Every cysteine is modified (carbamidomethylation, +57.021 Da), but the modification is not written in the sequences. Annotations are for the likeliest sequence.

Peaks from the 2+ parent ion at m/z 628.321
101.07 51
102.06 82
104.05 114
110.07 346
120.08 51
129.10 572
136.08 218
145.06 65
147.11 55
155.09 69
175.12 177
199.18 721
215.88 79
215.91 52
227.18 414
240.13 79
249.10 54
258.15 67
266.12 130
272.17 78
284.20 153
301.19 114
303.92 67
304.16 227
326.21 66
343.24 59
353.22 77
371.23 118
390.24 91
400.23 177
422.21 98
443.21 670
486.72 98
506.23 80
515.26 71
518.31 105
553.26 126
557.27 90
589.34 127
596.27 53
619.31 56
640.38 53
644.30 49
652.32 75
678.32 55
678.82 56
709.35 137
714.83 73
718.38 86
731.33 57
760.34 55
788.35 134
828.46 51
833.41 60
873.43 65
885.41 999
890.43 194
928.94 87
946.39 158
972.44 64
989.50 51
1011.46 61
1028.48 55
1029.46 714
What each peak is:
m/z 102.06: Imm-E
m/z 145.06: internal GS
m/z 175.12: y1
m/z 199.18: a2
m/z 227.18: b2
m/z 240.13: internal LGS-H2O
m/z 258.15: internal LGS
m/z 272.17: y2
m/z 284.20: b3
m/z 343.24: a4
m/z 353.22: b4-H2O
m/z 371.23: b4
m/z 400.23: y4
m/z 443.21: y9^2
m/z 486.72: y10^2
m/z 506.23: y11-H2O^2
m/z 515.26: y5
m/z 619.31: prec-H2O^2
m/z 644.30: y6
m/z 731.33: y7
m/z 788.35: y8
m/z 885.41: y9
m/z 972.44: y10
m/z 1011.46: y11-H2O
m/z 1029.46: y11
Sequence: LLGSPGSEDGAPR (almost certain, 99%)
Chemical formula: C52H86N16O20; Theoretical neutral mass: 1254.6204 Da; Backbone bonds with an ion: 10 of 12; Source protein: (3R)-3-hydroxyacyl-CoA dehydrogenase (Hsd17b8, P50171); Protein positions: 52-64; Precursor neutral mass: 1254.627 Da; Residues the ladder does not order: G10-A11
Probably co-isolated: HQGVMVGMGQKDSYVGDEAQSKR, 4+, precursor 627.56. Ions: b2 266.12, y3 390.24, b4 422.21, y4 518.31, b5 553.26, y5 589.34, b6 652.32, b7 709.35, y6 718.38, y7 833.41, y8 890.43, y9 989.50

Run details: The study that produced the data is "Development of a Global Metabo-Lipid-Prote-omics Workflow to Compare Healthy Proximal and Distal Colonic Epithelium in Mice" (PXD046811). The material is from Mus musculus. Experimental condition: genotype: wild type; health: healthy. Proteins were subjected to digestion with trypsin. Fragmentation: HCD; instrument: Q Exactive HF-X.